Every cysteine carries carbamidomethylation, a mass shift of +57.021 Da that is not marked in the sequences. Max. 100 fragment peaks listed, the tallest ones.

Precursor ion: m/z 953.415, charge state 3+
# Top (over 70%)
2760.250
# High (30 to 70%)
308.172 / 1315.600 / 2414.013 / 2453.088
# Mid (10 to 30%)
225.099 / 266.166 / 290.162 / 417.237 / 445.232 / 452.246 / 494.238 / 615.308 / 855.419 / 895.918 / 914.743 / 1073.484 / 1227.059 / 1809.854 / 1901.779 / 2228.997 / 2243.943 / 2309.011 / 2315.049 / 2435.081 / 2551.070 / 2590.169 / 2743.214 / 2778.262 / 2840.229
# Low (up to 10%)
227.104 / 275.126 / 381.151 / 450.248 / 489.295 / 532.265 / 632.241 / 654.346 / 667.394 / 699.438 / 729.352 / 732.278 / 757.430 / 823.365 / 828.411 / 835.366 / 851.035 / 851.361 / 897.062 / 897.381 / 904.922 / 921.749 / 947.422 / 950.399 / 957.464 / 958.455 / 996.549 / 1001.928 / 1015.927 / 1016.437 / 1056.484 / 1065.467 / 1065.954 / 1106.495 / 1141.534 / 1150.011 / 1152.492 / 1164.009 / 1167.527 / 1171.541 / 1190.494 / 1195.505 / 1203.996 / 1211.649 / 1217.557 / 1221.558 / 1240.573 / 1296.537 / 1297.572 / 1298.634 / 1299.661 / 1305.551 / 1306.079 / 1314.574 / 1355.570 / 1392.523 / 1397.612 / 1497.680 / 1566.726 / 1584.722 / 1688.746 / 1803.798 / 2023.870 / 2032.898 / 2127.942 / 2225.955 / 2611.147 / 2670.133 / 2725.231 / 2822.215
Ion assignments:
y2 +DK(+4.03)	266.166
y3 +W	452.246
y4 +Y	615.308
y5 +N	729.352
y6 +V	828.411
y7 +E	957.464
y16	2023.870
y18 +SD	2225.955
y20 +ST	2414.013
y21 +H	2551.070
y21+++	851.035
b3 +IGH	308.172
b4 +H	445.232
b5 +S	532.265
b8 +TSD	835.366
b9 +D	950.399
b12 +SSA	1195.505
b17	1901.779
b18++ +E	1015.927
b20 +VN	2243.943
b21++ +Y	1203.996
y10-H3PO4	1240.573
y12-H2O++	823.365
y18-H3PO4	2127.942
y19-H3PO4	2228.997
y21-H3PO4	2453.088
y21-H3PO4++	1227.059
y22-H3PO4	2590.169
y22-H2O	2670.133
b3-H2O	290.162
b17-H3PO4	1803.798
b20-H3PO4++	1073.484
b21-H3PO4	2309.011
a4	417.237
precursor-H2O+++	947.422
internal HS	225.099
internal HH	275.126
y21+++ isotope	851.361
b18++ isotope	1016.437
Peptide call: IGHHSTSDDSSAYR(+6.02)S(+79.97)VDEVNYWDK(+4.03) (0.80); alternatively IGHHSTSDDSSAY(+79.97)R(+6.02)SVDEVNYWDK(+4.03) (0.10)
Localization is not certain.

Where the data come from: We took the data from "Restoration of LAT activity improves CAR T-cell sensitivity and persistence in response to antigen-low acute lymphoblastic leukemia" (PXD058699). The biological material was derived from Homo sapiens. The study asks why CD22BBz CAR T-cells respond poorly to antigen-low leukemia, using SILAC phosphoproteomics. CD22BBz CAR Jurkat cells were co-incubated for 15 minutes with NALM6 cells expressing wild-type or low CD22. Heavy and light CAR-Jurkat cells were mixed per replicate, with label-flip in two of four replicates. Digested with trypsin. The spectra were recorded on Q Exactive HF-X. Processing: isotope clusters collapsed and converted to charge 1; other peaks left as measured.